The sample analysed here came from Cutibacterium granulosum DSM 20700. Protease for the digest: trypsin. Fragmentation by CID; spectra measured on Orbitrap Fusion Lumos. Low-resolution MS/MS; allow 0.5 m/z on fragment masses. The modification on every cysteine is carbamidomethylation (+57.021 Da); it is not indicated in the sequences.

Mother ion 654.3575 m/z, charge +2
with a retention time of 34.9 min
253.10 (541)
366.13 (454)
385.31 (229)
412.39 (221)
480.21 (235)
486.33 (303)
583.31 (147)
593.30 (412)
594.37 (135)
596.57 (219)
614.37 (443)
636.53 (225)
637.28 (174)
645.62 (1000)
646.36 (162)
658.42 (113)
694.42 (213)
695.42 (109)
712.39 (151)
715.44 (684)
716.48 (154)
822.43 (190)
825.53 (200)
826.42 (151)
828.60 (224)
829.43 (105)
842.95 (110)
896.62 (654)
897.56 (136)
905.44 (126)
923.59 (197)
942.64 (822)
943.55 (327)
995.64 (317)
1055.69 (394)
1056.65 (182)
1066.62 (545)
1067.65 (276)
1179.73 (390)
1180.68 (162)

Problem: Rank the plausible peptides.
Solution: DHINLTGATPLR (confidence 99%)

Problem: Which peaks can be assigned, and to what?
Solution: [(385.31, "y3"), (486.33, "y4"), (614.37, "y6"), (715.44, "y7"), (828.60, "y8"), (942.64, "y9"), (1055.69, "y10"), (253.10, "b2"), (366.13, "b3"), (480.21, "b4"), (593.30, "b5"), (694.42, "b6"), (822.43, "b8"), (923.59, "b9"), (905.44, "b9-H2O"), (645.62, "parent-H2O++"), (594.37, "b5 iso1"), (695.42, "b6 iso1"), (716.48, "y7 iso1"), (829.43, "y8 iso1"), (943.55, "y9 iso1"), (1056.65, "y10 iso1")]